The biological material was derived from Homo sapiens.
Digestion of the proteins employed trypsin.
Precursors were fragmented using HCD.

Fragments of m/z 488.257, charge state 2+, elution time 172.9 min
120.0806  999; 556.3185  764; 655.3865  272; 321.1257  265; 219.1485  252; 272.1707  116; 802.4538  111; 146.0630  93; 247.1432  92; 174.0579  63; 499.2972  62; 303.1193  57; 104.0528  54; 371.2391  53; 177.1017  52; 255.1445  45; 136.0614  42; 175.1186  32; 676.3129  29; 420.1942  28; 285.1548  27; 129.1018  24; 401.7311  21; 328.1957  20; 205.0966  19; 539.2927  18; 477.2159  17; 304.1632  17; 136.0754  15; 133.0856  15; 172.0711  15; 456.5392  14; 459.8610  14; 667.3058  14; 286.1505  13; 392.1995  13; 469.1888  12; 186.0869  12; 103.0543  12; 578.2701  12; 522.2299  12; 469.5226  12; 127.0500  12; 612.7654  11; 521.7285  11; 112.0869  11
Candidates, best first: {"[Acetyl]-MFVGQVPR": "99%"}
Modifications: acetylation on the N-terminus
Calculated monoisotopic mass: 974.5008 Da
Share of listed intensity explained: 89%
Backbone bonds with an ion: 7 of 7
Protein match: CUGBP Elav-like family member 1 (CELF1, Q92879)
Position in protein: 18-25
Peak assignments: M immonium 104.0528, R-NH3 immonium 112.0869, F immonium 120.0806, a1 146.0630, b1 174.0579, y1 175.1186, internal-GQ 186.0869, internal-FV-CO 219.1485, internal-FV 247.1432, y2-NH3 255.1445, y2 272.1707, internal-VGQ 285.1548, internal-FVG 304.1632, b2 321.1257, y6 2+ 328.1957, y3 371.2391, a3 392.1995, y7 2+ 401.7311, b3 420.1942, b4 477.2159, y4 499.2972, y5-NH3 539.2927, y5 556.3185, y6 655.3865, y7 802.4538